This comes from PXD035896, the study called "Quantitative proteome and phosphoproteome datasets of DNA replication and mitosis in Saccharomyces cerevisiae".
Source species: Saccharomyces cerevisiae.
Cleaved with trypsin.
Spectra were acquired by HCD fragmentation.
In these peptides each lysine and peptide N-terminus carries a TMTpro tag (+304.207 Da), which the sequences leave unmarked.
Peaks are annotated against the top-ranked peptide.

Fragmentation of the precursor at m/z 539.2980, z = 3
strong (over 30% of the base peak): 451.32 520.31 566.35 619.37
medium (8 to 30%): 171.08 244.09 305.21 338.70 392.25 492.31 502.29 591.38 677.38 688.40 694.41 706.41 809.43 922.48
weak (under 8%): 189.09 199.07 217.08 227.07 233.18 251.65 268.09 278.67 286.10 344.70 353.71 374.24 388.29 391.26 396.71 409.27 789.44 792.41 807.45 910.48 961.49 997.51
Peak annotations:
451.32,y1 +K
566.35,y2 +D
694.41,y3 +Q
809.43,y4 +D
910.48,y5 +T
997.51,y6 +S
392.25,b1 +S
520.31,b2 +Q
619.37,b3 +V
706.41,b4 +S
807.45,b5 +T
922.48,b6 +D
677.38,y3-NH3
338.70,y3-H2O 2+
792.41,y4-NH3
396.71,y4-NH3 2+
502.29,b2-H2O
688.40,b4-H2O
789.44,b5-H2O
492.31,a2
591.38,a3
171.08,internal-ST-H2O
189.09,internal-ST
199.07,internal-TD-H2O
217.08,internal-TD
244.09,internal-DQ
305.21,tag ion
Hits: {"SQVSTDQDK": "99%"}
Modified residues: only the fixed ones | Formula: C55[13C]14H116N14[15N]4O25 | Calculated monoisotopic mass: 1614.8710 Da | Error: +0.7 ppm | Backbone bonds with an ion: 8 of 8 | Measured neutral mass: 1614.872 Da